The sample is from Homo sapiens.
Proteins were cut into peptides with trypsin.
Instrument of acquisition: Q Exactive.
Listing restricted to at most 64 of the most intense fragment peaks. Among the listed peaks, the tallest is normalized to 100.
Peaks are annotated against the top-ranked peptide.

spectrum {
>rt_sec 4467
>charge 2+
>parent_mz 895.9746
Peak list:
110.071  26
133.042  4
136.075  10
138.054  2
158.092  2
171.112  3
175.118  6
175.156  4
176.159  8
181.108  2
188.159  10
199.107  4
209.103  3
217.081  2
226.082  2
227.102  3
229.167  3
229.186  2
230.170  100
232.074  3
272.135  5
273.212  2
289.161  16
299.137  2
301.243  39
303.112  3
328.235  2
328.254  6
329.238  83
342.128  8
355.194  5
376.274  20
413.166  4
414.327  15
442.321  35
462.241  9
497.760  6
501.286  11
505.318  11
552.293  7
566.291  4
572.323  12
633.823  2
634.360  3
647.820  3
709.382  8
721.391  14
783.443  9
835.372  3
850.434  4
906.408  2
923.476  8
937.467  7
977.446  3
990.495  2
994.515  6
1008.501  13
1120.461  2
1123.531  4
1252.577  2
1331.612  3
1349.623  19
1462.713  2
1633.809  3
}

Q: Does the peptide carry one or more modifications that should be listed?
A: Reportable modification: yes; a TMT 6/10/11-plex tag on the N-terminus and a TMT 6/10/11-plex tag on K12.

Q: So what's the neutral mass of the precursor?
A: (m/z − 1.00728) × 2 = 1789.935 Da.

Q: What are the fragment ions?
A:
PE-CO internal 199.11
SE internal 217.08
PE internal 227.10
tag ion 230.17
a1 301.24
b1 329.24
PED internal 342.13
y1 376.27
PEDA internal 413.17
a2 414.33
b2 442.32
y2 505.32
y3 634.36
y4 721.39
b5 783.44
y5 850.43
y6 937.47
y7-H2O 990.50
y7 1008.50
y8 1123.53
y9 1252.58
y10-H2O 1331.61
y10 1349.62
y11 1462.71

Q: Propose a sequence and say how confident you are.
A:
#1 (+229.16)-VIPEDASESEEK(+229.16)	99%

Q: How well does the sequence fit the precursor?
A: The calculated m/z is 895.9748, so the error is -0.3 ppm.

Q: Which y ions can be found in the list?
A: y1, y2, y3, y4, y5, y6, y7, y8, y9, y10 and y11.

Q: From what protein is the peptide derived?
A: Activity-dependent neuroprotector homeobox protein (ADNP, Q9H2P0), residues 915 to 926.

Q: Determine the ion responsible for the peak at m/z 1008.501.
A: The identity of the m/z 1008.501 peak is y7: the last 7 residues (ASESEEK), charge 1+.